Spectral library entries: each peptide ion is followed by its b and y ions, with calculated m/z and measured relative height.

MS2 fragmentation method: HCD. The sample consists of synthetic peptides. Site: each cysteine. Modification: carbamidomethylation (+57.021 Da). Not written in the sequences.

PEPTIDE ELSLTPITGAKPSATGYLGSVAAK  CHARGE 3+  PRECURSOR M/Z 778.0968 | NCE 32
```text
1578.8486 (rel. 4) [y17+]
1477.8009 (rel. 4) [y16+]
1420.7794 (rel. 2) [y15+]
1349.7423 (rel. 7) [y14+]
1221.6473 (rel. 58) [y13+]
1124.5946 (rel. 5) [y12+]
1045.5782 (rel. 20) [y22++]
1037.5626 (rel. 5) [y11+]
1002.0622 (rel. 6) [y21++]
966.5255 (rel. 5) [y10+]
945.5202 (rel. 25) [y20++]
894.9963 (rel. 100) [y19++]
865.4778 (rel. 8) [y9+]
846.4700 (rel. 6) [y18++]
808.4564 (rel. 3) [y8+]
789.9279 (rel. 24) [y17++]
739.4041 (rel. 6) [y16++]
710.8934 (rel. 2) [y15++]
675.3748 (rel. 6) [y14++]
645.3930 (rel. 8) [y7+]
611.3273 (rel. 6) [y13++]
544.2977 (rel. 5) [b5+]
532.3090 (rel. 14) [y6+]
475.2875 (rel. 3) [y5+]
443.2500 (rel. 3) [b4+]
388.2554 (rel. 4) [y4+]
330.1660 (rel. 13) [b3+]
289.1870 (rel. 13) [y3+]
243.1339 (rel. 15) [b2+]
218.1499 (rel. 8) [y2+]
147.1128 (rel. 5) [y1+]
```

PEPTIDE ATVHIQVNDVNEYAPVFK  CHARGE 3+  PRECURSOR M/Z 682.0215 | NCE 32
```text
1191.6117 (rel. 3) [b11+]
1077.5687 (rel. 11) [b10+]
1066.5568 (rel. 2) [y9+]
978.5003 (rel. 69) [b9+]
967.4883 (rel. 49) [y8+]
949.4758 (rel. 2) [b17++]
863.4734 (rel. 12) [b8+]
853.4454 (rel. 20) [y7+]
749.4304 (rel. 32) [b7+]
724.4028 (rel. 42) [y6+]
660.8307 (rel. 6) [b12++]
650.3621 (rel. 49) [b6+]
596.3094 (rel. 2) [b11++]
561.3395 (rel. 44) [y5+]
522.3035 (rel. 35) [b5+]
490.3024 (rel. 100) [y4+]
489.7538 (rel. 28) [b9++]
432.2403 (rel. 5) [b8++]
409.2194 (rel. 30) [b4+]
393.2496 (rel. 5) [y3+]
375.2189 (rel. 3) [b7++]
325.6847 (rel. 6) [b6++]
294.1812 (rel. 42) [y2+]
281.1734 (rel. 1) [y5++]
245.6548 (rel. 3) [y4++]
197.1284 (rel. 13) [y3++]
173.0921 (rel. 8) [b2+]
147.1128 (rel. 15) [y1+]
```

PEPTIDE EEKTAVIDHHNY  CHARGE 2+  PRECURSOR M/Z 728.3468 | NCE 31
```text
1197.6011 (rel. 14) [y10+]
1160.5695 (rel. 10) [b10+]
1069.5061 (rel. 90) [y9+]
1023.5106 (rel. 25) [b9+]
968.4584 (rel. 74) [y8+]
897.4213 (rel. 61) [y7+]
886.4517 (rel. 16) [b8+]
798.3529 (rel. 77) [y6+]
771.4247 (rel. 7) [b7+]
685.2689 (rel. 60) [y5+]
663.8255 (rel. 19) [y11++]
658.3406 (rel. 20) [b6+]
637.8098 (rel. 36) [b11++]
599.3042 (rel. 64) [y10++]
580.7884 (rel. 14) [b10++]
570.2419 (rel. 100) [y4+]
559.2722 (rel. 22) [b5+]
512.2589 (rel. 4) [b9++]
488.2351 (rel. 38) [b4+]
449.2143 (rel. 2) [y7++]
433.1830 (rel. 98) [y3+]
387.1874 (rel. 19) [b3+]
296.1241 (rel. 29) [y2+]
259.0925 (rel. 13) [b2+]
```

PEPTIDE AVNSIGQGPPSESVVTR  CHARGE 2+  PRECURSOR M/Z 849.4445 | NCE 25
```text
1422.7223 (rel. 1) [b15+]
1413.7333 (rel. 4) [y14+]
1326.7012 (rel. 8) [y13+]
1323.6539 (rel. 1) [b14+]
1213.6172 (rel. 100) [y12+]
1156.5957 (rel. 19) [y11+]
1137.5535 (rel. 1) [b12+]
1028.5371 (rel. 92) [y10+]
971.5156 (rel. 84) [y9+]
874.4629 (rel. 8) [y8+]
824.4261 (rel. 1) [b9+]
777.4101 (rel. 3) [y7+]
764.3917 (rel. 13) [y15++]
727.3734 (rel. 21) [b8+]
707.3702 (rel. 6) [y14++]
690.3781 (rel. 3) [y6+]
670.3519 (rel. 12) [b7+]
663.8542 (rel. 7) [y13++]
607.3122 (rel. 4) [y12++]
578.8015 (rel. 1) [y11++]
561.3355 (rel. 10) [y5+]
542.2933 (rel. 7) [b6+]
514.7722 (rel. 1) [y10++]
486.2614 (rel. 6) [y9++]
485.2718 (rel. 14) [b5+]
474.3035 (rel. 3) [y4+]
375.2350 (rel. 11) [y3+]
372.1878 (rel. 32) [b4+]
285.1557 (rel. 12) [b3+]
276.1666 (rel. 14) [y2+]
175.1190 (rel. 5) [y1+]
171.1128 (rel. 5) [b2+]
```

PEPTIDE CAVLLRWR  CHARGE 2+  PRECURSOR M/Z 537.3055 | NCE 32
```text
913.5731 (rel. 3) [y7+]
899.4920 (rel. 19) [b7+]
842.5359 (rel. 19) [y6+]
743.4675 (rel. 24) [y5+]
713.4127 (rel. 30) [b6+]
630.3834 (rel. 14) [y4+]
557.3116 (rel. 3) [b5+]
517.2994 (rel. 9) [y3+]
457.2902 (rel. 9) [y7++]
444.2275 (rel. 15) [b4+]
421.7716 (rel. 14) [y6++]
372.2374 (rel. 13) [y5++]
361.1983 (rel. 23) [y2+]
331.1435 (rel. 87) [b3+]
315.6954 (rel. 2) [y4++]
232.0750 (rel. 100) [b2+]
175.1190 (rel. 59) [y1+]
```

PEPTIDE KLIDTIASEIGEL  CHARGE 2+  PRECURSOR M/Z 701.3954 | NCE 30
```text
1270.6890 (rel. 12) [b12+]
1141.6464 (rel. 33) [b11+]
1084.6249 (rel. 50) [b10+]
971.5408 (rel. 100) [b9+]
842.4982 (rel. 16) [b8+]
755.4662 (rel. 31) [b7+]
718.3618 (rel. 3) [y7+]
684.4291 (rel. 33) [b6+]
647.3246 (rel. 3) [y6+]
635.8481 (rel. 2) [b12++]
571.3450 (rel. 15) [b5+]
560.2926 (rel. 3) [y5+]
542.8160 (rel. 4) [b10++]
486.2740 (rel. 9) [b9++]
470.2973 (rel. 11) [b4+]
431.2500 (rel. 19) [y4+]
421.7527 (rel. 3) [b8++]
378.2367 (rel. 4) [b7++]
355.2704 (rel. 14) [b3+]
318.1660 (rel. 21) [y3+]
261.1445 (rel. 11) [y2+]
242.1863 (rel. 3) [b2+]
132.1019 (rel. 27) [y1+]
```

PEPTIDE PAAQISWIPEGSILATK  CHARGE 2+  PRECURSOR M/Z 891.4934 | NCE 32
```text
1414.7941 (rel. 9) [y13+]
1301.7100 (rel. 30) [y12+]
1237.6212 (rel. 1) [b12+]
1214.6780 (rel. 12) [y11+]
1028.5986 (rel. 22) [y10+]
915.5146 (rel. 100) [y9+]
867.4723 (rel. 9) [b8+]
818.4618 (rel. 2) [y8+]
754.3882 (rel. 8) [b7+]
689.4192 (rel. 11) [y7+]
632.3978 (rel. 2) [y6+]
568.3090 (rel. 11) [b6+]
545.3657 (rel. 4) [y5+]
481.2769 (rel. 21) [b5+]
432.2816 (rel. 13) [y4+]
368.1928 (rel. 62) [b4+]
319.1976 (rel. 8) [y3+]
248.1605 (rel. 7) [y2+]
240.1343 (rel. 26) [b3+]
169.0972 (rel. 20) [b2+]
147.1128 (rel. 3) [y1+]
```

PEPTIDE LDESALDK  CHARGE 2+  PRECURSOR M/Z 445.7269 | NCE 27
```text
777.3625 (rel. 100) [y7+]
662.3356 (rel. 70) [y6+]
533.2930 (rel. 25) [y5+]
516.2300 (rel. 4) [b5+]
446.2609 (rel. 9) [y4+]
375.2238 (rel. 8) [y3+]
358.1609 (rel. 3) [b3+]
262.1397 (rel. 13) [y2+]
229.1183 (rel. 37) [b2+]
147.1128 (rel. 4) [y1+]
```

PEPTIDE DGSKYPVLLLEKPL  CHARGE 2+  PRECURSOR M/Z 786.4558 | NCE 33
```text
1343.7570 (rel. 2) [b12+]
1215.6620 (rel. 6) [b11+]
1184.7289 (rel. 3) [y10+]
1086.6194 (rel. 4) [b10+]
1021.6656 (rel. 10) [y9+]
973.5353 (rel. 12) [b9+]
860.4512 (rel. 13) [b8+]
825.5444 (rel. 2) [y7+]
747.3672 (rel. 8) [b7+]
728.9423 (rel. 2) [y13++]
720.9085 (rel. 2) [b13++]
712.4603 (rel. 2) [y6+]
648.2988 (rel. 2) [b6+]
599.3763 (rel. 5) [y5+]
551.2460 (rel. 32) [b5+]
487.2713 (rel. 3) [b9++]
486.2922 (rel. 4) [y4+]
430.7292 (rel. 4) [b8++]
388.1827 (rel. 12) [b4+]
357.2496 (rel. 17) [y3+]
260.0877 (rel. 3) [b3+]
229.1547 (rel. 100) [y2+]
173.0557 (rel. 2) [b2+]
132.1019 (rel. 1) [y1+]
```